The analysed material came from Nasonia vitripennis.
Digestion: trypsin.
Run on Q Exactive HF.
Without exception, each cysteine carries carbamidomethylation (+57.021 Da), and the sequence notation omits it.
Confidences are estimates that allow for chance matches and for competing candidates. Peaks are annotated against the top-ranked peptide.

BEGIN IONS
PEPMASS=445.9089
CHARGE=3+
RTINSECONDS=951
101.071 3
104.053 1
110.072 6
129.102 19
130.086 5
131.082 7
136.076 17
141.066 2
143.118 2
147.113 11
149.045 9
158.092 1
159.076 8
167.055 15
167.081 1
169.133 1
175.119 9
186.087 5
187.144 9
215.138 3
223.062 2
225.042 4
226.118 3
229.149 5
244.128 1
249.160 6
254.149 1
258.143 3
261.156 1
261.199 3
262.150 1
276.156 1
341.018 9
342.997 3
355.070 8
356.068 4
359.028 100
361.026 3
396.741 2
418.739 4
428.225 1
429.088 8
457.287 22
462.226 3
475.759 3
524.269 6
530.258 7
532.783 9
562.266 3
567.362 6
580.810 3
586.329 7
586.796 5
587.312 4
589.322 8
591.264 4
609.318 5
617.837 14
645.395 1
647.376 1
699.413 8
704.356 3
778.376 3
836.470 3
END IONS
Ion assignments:
y1+ +R: 175.119
y4+ +PGK: 457.287
y4++: 229.149
y5+ +E: 586.329
y6+ +L: 699.413
y7+ +H: 836.470
y7++: 418.739
y8++ +N: 475.759
y9++ +N: 532.783
y10++ +L: 589.322
y11++ +G: 617.837
b2+ +TG: 159.076
y1-NH3+: 158.092
y9-NH3++: 524.269
y10-NH3++: 580.810
y11-NH3++: 609.318
b2-H2O+: 141.066
b3-H2O+: 254.149
a2+: 131.082
H immonium: 110.072
Possible sequences:
#1 TGLNNHLEPGKR: high
Molecular formula: C56H94N20O18
Monoisotopic mass: 1334.7055 Da
Backbone bonds with an ion: 9 of 11
Order not shown by the fragments: P9-K11